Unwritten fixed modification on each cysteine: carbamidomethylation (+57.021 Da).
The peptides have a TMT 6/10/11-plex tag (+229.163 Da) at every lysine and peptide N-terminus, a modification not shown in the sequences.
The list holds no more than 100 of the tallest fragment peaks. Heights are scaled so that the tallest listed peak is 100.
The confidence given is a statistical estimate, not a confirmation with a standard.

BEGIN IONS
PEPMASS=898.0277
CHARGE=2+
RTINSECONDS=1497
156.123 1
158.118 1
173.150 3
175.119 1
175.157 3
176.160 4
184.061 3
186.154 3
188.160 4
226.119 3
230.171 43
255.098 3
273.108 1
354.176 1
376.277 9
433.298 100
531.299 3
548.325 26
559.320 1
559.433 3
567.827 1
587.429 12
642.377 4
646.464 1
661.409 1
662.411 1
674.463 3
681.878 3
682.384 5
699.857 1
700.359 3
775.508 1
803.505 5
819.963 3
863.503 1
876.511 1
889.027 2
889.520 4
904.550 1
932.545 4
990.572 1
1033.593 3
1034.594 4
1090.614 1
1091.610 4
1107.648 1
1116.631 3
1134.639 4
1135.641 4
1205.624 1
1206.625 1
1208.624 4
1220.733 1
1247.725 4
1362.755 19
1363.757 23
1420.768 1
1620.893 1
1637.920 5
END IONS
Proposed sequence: KSEETTIDGK (99%)
Formula: C69[13C]12H138N15[15N]3O26
Bonds covered: 9 of 9
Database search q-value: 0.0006
Species: Mus musculus
Measured neutral mass: 1794.041 Da
Fragment annotation: 230.171 (whole tag), 376.277 (y1), 433.298 (y2), 531.299 (y3-NH3), 548.325 (y3), 559.433 (a1), 567.827 (b6^2), 587.429 (b1), 646.464 (a2), 661.409 (y4), 674.463 (b2), 681.878 (b8^2), 682.384 (b8^2+i), 775.508 (a3), 803.505 (b3), 863.503 (y6), 889.027 (prec-H2O^2), 889.520 (prec-NH3^2), 904.550 (a4), 932.545 (b4), 1033.593 (b5), 1034.594 (b5+i), 1116.631 (b6-H2O), 1134.639 (b6), 1135.641 (b6+i), 1208.624 (y9), 1247.725 (b7), 1362.755 (b8), 1363.757 (b8+i)

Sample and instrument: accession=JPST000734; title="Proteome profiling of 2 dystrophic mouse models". Source organism: Mus musculus. The sample: strain: C57BL/6 background; material: tibialis anterior muscle; health: mixed: healthy and Duchenne muscular dystrophy models; time: 16 weeks of age; multiplexed genotypes: wild type, mdx, mdx52 (3 mice each); fraction: IEF fraction 52. Protease used: trypsin. These are HCD spectra acquired on Q Exactive.